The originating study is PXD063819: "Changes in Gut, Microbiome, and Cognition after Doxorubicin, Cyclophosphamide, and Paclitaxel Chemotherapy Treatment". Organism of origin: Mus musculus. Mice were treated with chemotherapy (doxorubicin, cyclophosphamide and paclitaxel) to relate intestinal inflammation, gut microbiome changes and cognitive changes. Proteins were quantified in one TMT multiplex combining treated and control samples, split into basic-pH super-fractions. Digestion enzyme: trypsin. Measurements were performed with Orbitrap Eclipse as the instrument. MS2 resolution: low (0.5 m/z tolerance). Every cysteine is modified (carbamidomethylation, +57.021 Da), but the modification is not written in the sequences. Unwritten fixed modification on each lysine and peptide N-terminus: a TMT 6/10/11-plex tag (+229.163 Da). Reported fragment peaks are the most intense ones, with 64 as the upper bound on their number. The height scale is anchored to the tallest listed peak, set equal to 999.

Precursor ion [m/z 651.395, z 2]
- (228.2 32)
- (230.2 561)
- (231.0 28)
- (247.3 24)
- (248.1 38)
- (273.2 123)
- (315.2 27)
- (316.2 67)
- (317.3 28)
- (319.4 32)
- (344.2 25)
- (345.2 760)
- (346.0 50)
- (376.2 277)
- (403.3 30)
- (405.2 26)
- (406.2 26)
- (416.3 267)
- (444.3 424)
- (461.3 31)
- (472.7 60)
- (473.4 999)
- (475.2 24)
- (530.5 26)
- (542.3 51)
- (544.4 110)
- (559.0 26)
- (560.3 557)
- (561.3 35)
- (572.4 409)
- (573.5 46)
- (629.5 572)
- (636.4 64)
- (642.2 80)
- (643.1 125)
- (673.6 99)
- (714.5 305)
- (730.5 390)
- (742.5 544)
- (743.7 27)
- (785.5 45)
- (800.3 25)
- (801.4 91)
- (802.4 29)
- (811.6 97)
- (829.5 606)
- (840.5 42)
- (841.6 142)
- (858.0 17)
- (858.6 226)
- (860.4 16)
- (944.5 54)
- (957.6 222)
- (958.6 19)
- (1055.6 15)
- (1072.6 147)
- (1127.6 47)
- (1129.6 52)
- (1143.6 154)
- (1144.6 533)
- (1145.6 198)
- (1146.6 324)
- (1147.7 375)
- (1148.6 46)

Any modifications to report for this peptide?
Nope.

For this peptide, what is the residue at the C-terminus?
K (lysine).

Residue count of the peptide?
Its length is 8 residues.

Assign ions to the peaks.
376.2 y1+
473.4 y2+
560.3 y3+
673.6 y4+
730.5 y5+
858.6 y6+
957.6 y7+
345.2 b1+
444.3 b2+
572.4 b3+
629.5 b4+
742.5 b5+
829.5 b6+
542.3 y3-H2O+
840.5 y6-H2O+
841.6 y6-NH3+
811.6 b6-H2O+
416.3 a2+
544.4 a3+
801.4 a6+
642.2 parent-H2O++
561.3 y3+ M+1
573.5 b3+ M+1
958.6 y7+ M+1

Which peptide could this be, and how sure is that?
DVQGISPK - very high

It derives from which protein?
Kunitz-type protease inhibitor 1 (Spint1, Q9R097), residues 296 to 303.

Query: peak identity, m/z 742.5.
The peak at m/z 742.5 belongs to b5+, i.e. the first 5 residues (DVQGI), charge 1+.

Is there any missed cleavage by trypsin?
No, none.